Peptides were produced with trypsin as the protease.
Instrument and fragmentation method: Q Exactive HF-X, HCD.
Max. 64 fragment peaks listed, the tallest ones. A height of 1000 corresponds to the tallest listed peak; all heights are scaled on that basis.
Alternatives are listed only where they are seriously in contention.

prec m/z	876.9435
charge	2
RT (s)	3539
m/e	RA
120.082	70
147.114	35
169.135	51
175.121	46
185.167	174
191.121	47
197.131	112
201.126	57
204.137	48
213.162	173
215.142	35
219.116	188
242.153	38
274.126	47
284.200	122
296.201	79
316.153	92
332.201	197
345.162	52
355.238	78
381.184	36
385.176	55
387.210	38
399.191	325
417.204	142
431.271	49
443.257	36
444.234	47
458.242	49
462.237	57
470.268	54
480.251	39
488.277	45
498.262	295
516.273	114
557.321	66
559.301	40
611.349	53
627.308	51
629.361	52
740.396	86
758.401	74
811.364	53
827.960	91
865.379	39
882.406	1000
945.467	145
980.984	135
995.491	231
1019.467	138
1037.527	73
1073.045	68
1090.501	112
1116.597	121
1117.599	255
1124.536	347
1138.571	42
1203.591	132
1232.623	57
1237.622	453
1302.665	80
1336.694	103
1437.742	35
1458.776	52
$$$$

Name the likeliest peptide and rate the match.
SDLTVIEIPYGQMMR [high]

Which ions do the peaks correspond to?
y1+: 175.121
int(LT-H2O): 197.131
int(TV): 201.126
int(LT): 215.142
b3+: 316.153
b4-H2O+: 399.191
b4+: 417.204
int(TVIE): 443.257
a5+: 488.277
b5-H2O+: 498.262
b5+: 516.273
b6-H2O+: 611.349
b6+: 629.361
b7-H2O+: 740.396
b7+: 758.401
y7-NH3+: 865.379
y7+: 882.406
y8+: 995.491
y9+: 1124.536
y10+: 1237.622
y11+: 1336.694
y12+: 1437.742
Further peaks fit a co-eluting peptide: IVAAMALAGSENSLVLAHAAYDETGR (3+, m/z 877.46): b2+ 213.162, b3+ 284.200, b4+ 355.238, y4+ 462.237, b6+ 557.321, y7+ 811.364, y9+ 1019.467, y10+ 1090.501, y11+ 1203.591, y12+ 1302.665